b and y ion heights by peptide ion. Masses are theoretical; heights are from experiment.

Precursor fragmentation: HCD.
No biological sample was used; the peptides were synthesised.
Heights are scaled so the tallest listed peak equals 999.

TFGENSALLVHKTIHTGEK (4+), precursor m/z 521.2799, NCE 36
    [147.113] 809 y1
    [249.123] 509 b2
    [286.145] 80 y5++
    [333.177] 410 y3
    [434.225] 559 y4
    [457.259] 120 y8++
    [525.788] 999 y9++
    [571.283] 430 y5
    [575.322] 589 y10++
    [631.864] 899 y11++
    [684.367] 160 y6
    [688.406] 679 y12++
    [723.925] 599 y13++
    [767.441] 689 y14++
    [785.415] 799 y7
    [824.462] 490 y15++
    [824.944] 290 b15++
    [913.510] 819 y8
    [917.495] 130 y17++
    [1032.536] 110 b10
    [1050.569] 789 y9
    [1149.637] 300 y10

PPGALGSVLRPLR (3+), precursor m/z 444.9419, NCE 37
    [175.119] 200 y1
    [195.113] 10 b2
    [271.182] 10 y4++
    [288.203] 10 y2
    [323.171] 20 b4
    [385.256] 140 y3
    [420.774] 20 y7++
    [449.285] 140 y8++
    [505.827] 150 y9++
    [541.357] 210 y4
    [569.856] 999 y11++
    [580.309] 20 b7
    [618.383] 779 y12++
    [654.441] 20 y5
    [840.541] 20 y7
    [897.563] 60 y8
    [1010.647] 20 y9

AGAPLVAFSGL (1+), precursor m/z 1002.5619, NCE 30
    [132.102] 50 y1
    [189.123] 60 y2
    [200.103] 80 b3
    [276.155] 170 y3
    [297.156] 230 b4
    [410.240] 779 b5
    [423.224] 110 y4
    [494.261] 100 y5
    [509.308] 999 b6
    [580.345] 679 b7
    [593.329] 120 y6
    [727.414] 190 b8
    [803.466] 350 y8
    [814.446] 90 b9

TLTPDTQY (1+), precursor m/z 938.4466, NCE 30
    [215.139] 190 b2
    [310.140] 140 y2
    [316.187] 160 b3
    [411.187] 160 y3
    [623.267] 999 y5
    [724.315] 220 y6

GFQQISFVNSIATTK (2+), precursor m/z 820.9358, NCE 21
    [147.113] 91 y1
    [333.156] 91 b3
    [420.245] 182 y4
    [461.214] 182 b4
    [574.298] 363 b5
    [718.891] 182 y13++
    [734.404] 272 y7
    [833.473] 182 y8
    [980.541] 182 y9
    [1067.573] 999 y10
    [1180.657] 272 y11
    [1308.716] 182 y12